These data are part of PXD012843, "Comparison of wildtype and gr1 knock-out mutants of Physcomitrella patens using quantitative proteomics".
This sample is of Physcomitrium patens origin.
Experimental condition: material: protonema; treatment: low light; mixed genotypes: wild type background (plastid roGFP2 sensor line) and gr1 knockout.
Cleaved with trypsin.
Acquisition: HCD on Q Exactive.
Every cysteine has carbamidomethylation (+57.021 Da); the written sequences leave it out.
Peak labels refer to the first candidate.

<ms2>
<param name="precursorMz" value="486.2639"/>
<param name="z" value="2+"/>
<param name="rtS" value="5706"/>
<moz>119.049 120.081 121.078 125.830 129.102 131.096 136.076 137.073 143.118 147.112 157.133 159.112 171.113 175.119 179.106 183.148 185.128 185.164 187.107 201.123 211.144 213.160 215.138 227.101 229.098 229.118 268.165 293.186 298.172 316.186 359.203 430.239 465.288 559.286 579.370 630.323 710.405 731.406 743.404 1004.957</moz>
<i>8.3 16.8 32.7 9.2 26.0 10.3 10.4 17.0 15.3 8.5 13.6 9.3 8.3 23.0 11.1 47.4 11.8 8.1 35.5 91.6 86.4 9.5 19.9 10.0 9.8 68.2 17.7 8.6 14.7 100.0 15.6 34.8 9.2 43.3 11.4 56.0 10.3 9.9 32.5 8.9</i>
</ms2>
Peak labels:
y(1) 175.119
y(3) 359.203
y(4) 430.239
y(5) 559.286
y(6) 630.323
y(7) 743.404
b(2) 229.118
a(2) 201.123
ID: DLLAEAPSR
How sure: secure
Other contenders: -
Elemental formula: C41H70N12O15; Theoretical neutral mass: 970.5084 Da; Backbone bonds with an ion: 6 of 8; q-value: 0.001; Taxon: Physcomitrium patens; Stretches of unproven order: D1-L2, P7-S8